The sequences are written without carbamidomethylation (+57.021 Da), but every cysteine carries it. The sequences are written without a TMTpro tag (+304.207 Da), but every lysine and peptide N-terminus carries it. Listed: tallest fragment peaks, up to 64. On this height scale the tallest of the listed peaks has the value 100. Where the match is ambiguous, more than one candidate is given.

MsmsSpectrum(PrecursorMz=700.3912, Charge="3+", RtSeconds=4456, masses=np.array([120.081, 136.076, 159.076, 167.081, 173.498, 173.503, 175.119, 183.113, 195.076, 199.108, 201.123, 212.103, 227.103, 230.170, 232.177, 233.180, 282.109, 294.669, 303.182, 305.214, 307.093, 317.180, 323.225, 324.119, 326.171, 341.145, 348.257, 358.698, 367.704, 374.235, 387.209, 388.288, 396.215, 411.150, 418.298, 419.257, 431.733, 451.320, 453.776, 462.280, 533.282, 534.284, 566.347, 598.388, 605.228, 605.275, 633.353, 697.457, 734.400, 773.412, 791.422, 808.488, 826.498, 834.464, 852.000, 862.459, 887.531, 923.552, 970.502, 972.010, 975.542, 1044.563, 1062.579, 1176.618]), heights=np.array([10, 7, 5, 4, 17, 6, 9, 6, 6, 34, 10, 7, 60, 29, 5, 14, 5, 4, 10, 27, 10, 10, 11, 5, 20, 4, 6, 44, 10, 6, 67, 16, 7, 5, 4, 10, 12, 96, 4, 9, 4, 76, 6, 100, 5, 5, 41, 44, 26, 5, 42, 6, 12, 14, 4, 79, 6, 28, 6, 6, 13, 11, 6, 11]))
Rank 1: NDVTGALSNPEVFK, near certain
Modifications: only the fixed ones
Calculated mass: 2098.1556 Da
Matched intensity: 68%
Backbone bonds with an ion: 13 of 13
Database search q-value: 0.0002
Protein: Ribosyldihydronicotinamide dehydrogenase [quinone] (Nqo2, Q6AY80)
Stretches of unproven order: none
Fragment assignments: 120.081 -> imm(F); 159.076 -> internal TG; 183.113 -> internal VT-H2O; 199.108 -> internal PE-CO; 201.123 -> internal VT; 212.103 -> internal NP; 227.103 -> internal PE; 305.214 -> tag ion; 326.171 -> internal PEV; 341.145 -> internal NPE; 419.257 -> b1; 451.320 -> y1; 462.280 -> y5++; 534.284 -> b2; 598.388 -> y2; 633.353 -> b3; 697.457 -> y3; 734.400 -> b4; 773.412 -> b5-H2O; 791.422 -> b5; 808.488 -> y4-H2O; 826.498 -> y4; 834.464 -> a6; 862.459 -> b6; 923.552 -> y5; 975.542 -> b7; 1044.563 -> b8-H2O; 1062.579 -> b8; 1176.618 -> b9

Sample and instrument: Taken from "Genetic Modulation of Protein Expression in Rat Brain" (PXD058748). In terms of species, the sample is from Rattus norvegicus. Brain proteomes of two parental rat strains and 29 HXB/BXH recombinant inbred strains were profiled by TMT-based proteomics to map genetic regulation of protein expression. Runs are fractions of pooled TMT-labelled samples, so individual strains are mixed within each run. Experimental condition: material: whole brain. Digestion: trypsin. Precursors were fragmented using HCD; instrument: Orbitrap Fusion.